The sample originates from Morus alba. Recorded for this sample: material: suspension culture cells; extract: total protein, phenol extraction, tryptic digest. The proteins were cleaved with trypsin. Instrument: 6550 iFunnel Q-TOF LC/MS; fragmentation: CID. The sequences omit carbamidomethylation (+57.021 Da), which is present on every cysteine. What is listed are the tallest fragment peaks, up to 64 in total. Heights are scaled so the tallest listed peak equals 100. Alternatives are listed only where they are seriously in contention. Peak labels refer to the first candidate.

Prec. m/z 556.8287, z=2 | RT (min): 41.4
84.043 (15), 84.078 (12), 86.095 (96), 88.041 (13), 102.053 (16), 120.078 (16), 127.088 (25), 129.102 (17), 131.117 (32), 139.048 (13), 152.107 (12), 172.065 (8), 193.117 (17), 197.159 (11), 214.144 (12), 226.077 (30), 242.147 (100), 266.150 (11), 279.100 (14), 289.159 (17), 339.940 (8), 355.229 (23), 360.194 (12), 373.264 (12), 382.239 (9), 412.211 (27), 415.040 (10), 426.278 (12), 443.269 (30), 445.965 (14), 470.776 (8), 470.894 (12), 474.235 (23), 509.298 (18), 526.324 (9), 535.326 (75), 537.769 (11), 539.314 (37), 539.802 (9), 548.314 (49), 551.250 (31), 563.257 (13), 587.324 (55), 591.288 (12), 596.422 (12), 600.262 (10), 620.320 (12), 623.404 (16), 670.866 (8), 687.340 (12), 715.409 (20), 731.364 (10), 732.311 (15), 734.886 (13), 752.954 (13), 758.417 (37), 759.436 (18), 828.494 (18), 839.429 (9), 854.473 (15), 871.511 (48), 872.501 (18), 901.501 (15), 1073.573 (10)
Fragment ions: 289.159 = y2, 360.194 = y3, 474.235 = y4, 587.324 = y5, 758.417 = y6, 871.511 = y7, 242.147 = b2, 355.229 = b3, 526.324 = b4, 854.473 = y7-NH3, 509.298 = b4-NH3, 548.314 = p-NH3(2+), 84.043 = imm Q-NH3, 86.095 = imm L/I
Matches:
- LQIK(carb)LNANR, 90%
Monoisotopic mass: 1111.6462 Da
Intensity explained: 39%
Bonds covered: 6 of 8
Protein: Small nuclear ribonucleoprotein G (L484_019147, W9RGQ3)
Location: 18-26
Neutral mass: 1111.643 Da
Stretches of unproven order: L1-Q2, N8-R9